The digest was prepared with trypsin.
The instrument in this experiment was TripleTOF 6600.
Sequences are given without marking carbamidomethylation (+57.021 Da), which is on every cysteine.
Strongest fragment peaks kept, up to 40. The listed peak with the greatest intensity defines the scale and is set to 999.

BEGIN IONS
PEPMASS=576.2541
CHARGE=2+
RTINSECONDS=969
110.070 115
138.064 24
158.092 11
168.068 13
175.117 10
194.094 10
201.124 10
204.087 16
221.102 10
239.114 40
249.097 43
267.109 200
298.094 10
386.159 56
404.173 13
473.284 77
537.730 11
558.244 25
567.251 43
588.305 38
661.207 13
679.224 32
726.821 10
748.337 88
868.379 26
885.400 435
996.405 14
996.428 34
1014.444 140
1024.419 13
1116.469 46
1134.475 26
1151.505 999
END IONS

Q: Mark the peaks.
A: 110.070 -> immonium H; 158.092 -> y1-17; 175.117 -> y1; 239.114 -> a2; 249.097 -> b2-18; 267.109 -> b2; 386.159 -> b3-18; 404.173 -> b3; 473.284 -> y4; 567.251 -> parent-18^2; 588.305 -> y5; 661.207 -> b5-18; 679.224 -> b5; 748.337 -> y6; 868.379 -> y7-17; 885.400 -> y7; 996.428 -> y8-18; 1014.444 -> y8; 1151.505 -> parent

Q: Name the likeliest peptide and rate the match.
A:
1) HEHCDLQGR [secure, 99%]

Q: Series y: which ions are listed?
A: y1, y4, y5, y6, y7 and y8.